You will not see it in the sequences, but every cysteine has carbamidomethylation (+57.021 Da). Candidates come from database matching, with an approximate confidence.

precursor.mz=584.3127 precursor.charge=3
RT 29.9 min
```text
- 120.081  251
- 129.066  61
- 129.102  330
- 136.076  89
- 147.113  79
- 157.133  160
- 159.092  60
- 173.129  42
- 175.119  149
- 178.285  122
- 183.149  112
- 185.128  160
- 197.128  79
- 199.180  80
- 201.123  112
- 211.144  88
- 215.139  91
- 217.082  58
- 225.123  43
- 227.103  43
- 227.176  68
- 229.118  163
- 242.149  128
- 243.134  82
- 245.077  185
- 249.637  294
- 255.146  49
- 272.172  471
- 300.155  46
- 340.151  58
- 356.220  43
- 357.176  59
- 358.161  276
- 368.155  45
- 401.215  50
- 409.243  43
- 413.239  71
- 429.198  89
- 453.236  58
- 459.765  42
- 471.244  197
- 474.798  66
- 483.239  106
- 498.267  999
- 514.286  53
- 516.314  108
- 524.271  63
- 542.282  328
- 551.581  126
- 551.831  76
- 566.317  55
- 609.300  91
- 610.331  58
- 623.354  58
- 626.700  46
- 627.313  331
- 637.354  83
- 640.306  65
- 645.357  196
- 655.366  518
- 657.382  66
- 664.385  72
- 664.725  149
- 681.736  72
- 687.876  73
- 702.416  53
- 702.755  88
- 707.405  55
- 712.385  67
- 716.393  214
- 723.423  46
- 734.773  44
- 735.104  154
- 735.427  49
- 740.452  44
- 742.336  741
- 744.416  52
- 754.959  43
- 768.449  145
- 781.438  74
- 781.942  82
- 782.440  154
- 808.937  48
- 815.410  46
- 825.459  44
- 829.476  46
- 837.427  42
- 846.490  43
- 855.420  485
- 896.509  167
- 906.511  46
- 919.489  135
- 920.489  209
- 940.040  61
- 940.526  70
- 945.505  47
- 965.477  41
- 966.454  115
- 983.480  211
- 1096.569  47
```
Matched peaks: a2 at 157.133; y1 at 175.119; b2 at 185.128; internal LL-CO at 199.180; internal LD-CO at 201.123; internal EL-CO at 215.139; internal DE-CO at 217.082; internal EL-H2O at 225.123; internal EP at 227.103; internal LL at 227.176; internal LD at 229.118; internal LQ at 242.149; internal EL at 243.134; internal DE at 245.077; y4²⁺ at 249.637; y2-NH3 at 255.146; y2 at 272.172; internal ALD at 300.155; internal LDE-H2O at 340.151; internal ELL at 356.220; internal QLD at 357.176; internal LDE at 358.161; y3 at 401.215; b4 at 413.239; internal ALDE at 429.198; internal LDEL at 471.244; y8-H2O²⁺ at 483.239; y4 at 498.267; a5 at 514.286; b5-H2O at 524.271; b5 at 542.282; y5-H2O at 609.300; y5 at 627.313; b6-H2O at 637.354; b6 at 655.366; a7 at 740.452; y6 at 742.336; b7 at 768.449; y7 at 855.420; b8 at 896.509; y8-H2O at 965.477; y8-NH3 at 966.454; y8 at 983.480; y9 at 1096.569
Possible peptides: {"LALDELLQLDEPEPR": "99%"}
Chemical formula: C77H127N19O27
Bonds covered: 12 of 14
Protein: Adenosine deaminase domain-containing protein 1 (Adad1, Q5SUE7)
Protein positions: 199-213
Neutral mass: 1749.916 Da
Stretches of unproven order: L1-A2, L3-D4

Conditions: Species of origin: Mus musculus. Sample conditions: material: chromatoid body from testis; genotype: control (Smg6 floxed, Ngn3-Cre negative); extract: DDX4 immunoprecipitation (chromatoid body isolation). Protease used: trypsin. Instrument: LTQ Orbitrap Elite (fragmentation by HCD).